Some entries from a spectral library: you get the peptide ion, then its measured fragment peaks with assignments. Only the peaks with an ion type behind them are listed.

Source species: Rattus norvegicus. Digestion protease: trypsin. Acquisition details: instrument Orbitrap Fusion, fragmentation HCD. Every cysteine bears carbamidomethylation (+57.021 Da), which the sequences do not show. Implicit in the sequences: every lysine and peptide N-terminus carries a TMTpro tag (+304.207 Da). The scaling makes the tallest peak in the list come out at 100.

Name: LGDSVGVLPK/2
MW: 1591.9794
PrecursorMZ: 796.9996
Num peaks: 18
305.21 22 intact tag
390.30 8 a1
418.30 23 b1
451.32 26 y1
475.32 5 b2
548.37 100 y2
590.35 26 b3
661.46 18 y3
677.38 13 b4
748.45 5 a5
758.44 4 b5-H2O
776.45 12 b5
817.55 9 y5
833.47 22 b6
904.54 10 a7
932.54 28 b7
1003.65 5 y7
1045.62 27 b8
Conf.: firm, 99%